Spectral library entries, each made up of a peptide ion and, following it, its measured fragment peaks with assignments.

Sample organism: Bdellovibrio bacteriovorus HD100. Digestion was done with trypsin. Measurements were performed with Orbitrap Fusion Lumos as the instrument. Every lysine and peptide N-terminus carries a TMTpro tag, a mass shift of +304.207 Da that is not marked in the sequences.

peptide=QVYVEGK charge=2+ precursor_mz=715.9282
226.815 13
226.832 5
230.170 27
248.194 3
260.127 1
263.140 2 VY internal
277.154 1
305.214 16 cleaved tag
322.239 2
352.221 1
359.195 1
388.287 4
390.209 1
405.277 14 a1
433.272 71 b1
451.319 13 y1
481.264 2
482.261 1
504.346 14 a2
508.340 47 y2
532.340 45 b2
580.336 1
581.333 2
619.373 4 y3-H2O
637.383 41 y3
667.407 9 a3
668.332 1
670.352 2
694.400 1
695.403 52 b3
706.923 3 precursor-H2O^2+
707.417 6 precursor-NH3^2+
736.451 28 y4
743.395 5
766.477 6 a4
794.471 36 b4
841.464 3
842.463 4
881.504 1 y5-H2O
895.521 3 a5
898.513 1
899.514 39 y5
923.513 33 b5
936.475 3
970.517 1
980.535 7 b6
998.582 24 y6
1044.563 1
1045.572 3
1109.616 2
1116.606 2
1118.615 4
1120.610 2
1126.637 7
1156.020 1
1183.664 2
1201.683 14
1256.711 7
1257.711 8
1272.724 19
1273.726 49
1274.728 100
1301.726 2
1302.727 2
Conf.: near certain

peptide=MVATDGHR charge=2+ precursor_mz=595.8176
175.119 23 y1
215.361 2
220.080 2
226.822 25
230.170 3
236.718 2
252.145 2
276.167 19
286.010 2
305.214 2 cleaved tag
312.177 3 y2
316.385 2
334.162 4
352.172 6 y3-NH3
359.026 2
369.199 100 y3
383.169 3
408.260 5 a1
436.256 14 b1
475.002 5
476.278 6
482.198 3
485.755 3
517.278 2
535.326 9 b2
565.799 5
568.248 4 y5-NH3
586.813 8 precursor-H2O^2+
587.302 8 precursor-NH3^2+
606.360 7 b3
639.283 2 y6-NH3
656.310 5 y6
661.299 2
707.409 3 b4
745.379 3
755.379 7 y7
804.427 3 b5-H2O
822.432 16 b5
827.383 2
855.378 4
879.459 7 b6
886.419 3
890.380 3
958.452 3
961.465 4
988.519 3
1012.466 13
1017.489 6
1018.488 8
1029.490 74
1034.508 27
Conf.: near certain

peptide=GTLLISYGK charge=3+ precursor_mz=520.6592
136.075 27 Imm-Y
201.123 2 IS internal
223.107 19 SY-CO internal
226.811 3
226.827 10
230.170 3
232.176 2
233.179 3
251.102 2 SY internal
296.196 3
299.061 4
301.059 3
305.214 5 cleaved tag
331.232 3
336.206 3 y3^2+
345.229 2
346.973 1
362.237 3 b1
388.288 2
419.257 2
421.244 2
435.287 2 a2
445.271 4 b2-H2O
450.316 2
451.320 27 y1
463.283 26 b2
471.222 2
507.339 4
508.341 92 y2
548.372 13 a3
558.356 6 b3-H2O
564.403 3
575.365 5
576.367 100 b3
594.323 4
645.462 1
661.456 17 a4
667.369 1
671.404 20 y3
688.450 5
689.451 94 b4
740.423 2 y4-H2O
741.393 3
745.267 1
757.433 1
758.435 27 y4
774.538 1 a5
802.535 8 b5
812.429 3
871.556 15 b6-H2O
889.567 5 b6
Conf.: near certain

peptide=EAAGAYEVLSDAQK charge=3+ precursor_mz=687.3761
136.075 9 Imm-Y
226.813 4
226.829 6
230.170 4
232.176 7
233.179 10
293.112 7
305.214 16 cleaved tag
352.698 5
388.287 5
390.303 21
397.207 2
418.297 54
434.228 5
450.316 2
451.319 37 y1
498.751 3
522.356 17
530.317 1
548.372 6
553.365 3
562.349 2 y2-NH3
566.347 2
576.333 4 b3
579.378 11 y2
581.360 16
623.403 35
633.350 9 b4
638.381 19
650.416 7 y3
665.422 4
678.426 4
704.389 35 b5
723.471 9
736.489 6
751.465 24
765.442 5 y4
793.508 23
796.437 4
808.498 1
834.498 2
846.487 7
852.514 16
867.452 8 b6
905.538 5
923.549 9
941.566 2
955.575 2
956.571 45
965.559 3 y6
996.494 19 b7
1053.588 2
1069.656 7
1095.566 5 b8
1141.694 6
1142.693 7
1144.692 2
1194.716 2
1195.715 5
1211.726 3
1212.725 43
1213.724 100
1217.735 32
1242.719 2
Conf.: near certain

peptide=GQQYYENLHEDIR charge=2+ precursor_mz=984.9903
226.821 26
226.837 3
230.170 3
233.179 5
271.176 4 y2-NH3
288.203 100 y2
305.215 4 cleaved tag
362.236 12 b1
382.135 3 HED internal
403.229 10 y3
462.300 6 a2
490.294 14 b2
507.320 2
532.271 5 y4
590.357 6 a3
618.353 15 b3
650.824 2
669.330 15 y5
719.357 4 b9^2+
753.421 5 a4
781.415 15 b4
783.878 6 b10^2+
841.392 13 b11^2+
879.432 4 y7-NH3
883.935 3
896.457 16 y7
897.933 3 b12^2+
901.370 2
916.484 3 a5
944.479 8 b5
954.971 6
967.963 4
975.985 9 precursor-H2O^2+
976.476 29 precursor-NH3^2+
1025.503 7 y8
1073.520 10 b6
1187.564 14 b7
1188.560 15 y9
1272.651 2 a8
1300.648 13 b8
1351.625 16 y10
1437.707 4 b9
1462.657 3 y11-NH3
1479.690 8 y11
1503.620 2
1520.638 13
1525.663 3
1526.663 6
1566.744 3 b10
1590.715 3 y12-NH3
1607.743 5 y12
1633.718 2
1664.754 9 b11-NH3
1681.777 26 b11
1736.800 6
1739.794 6
1789.830 3
1790.808 15
1795.827 4
1796.827 8
1807.835 83
1812.852 25
1813.856 35
1835.830 4
Conf.: near certain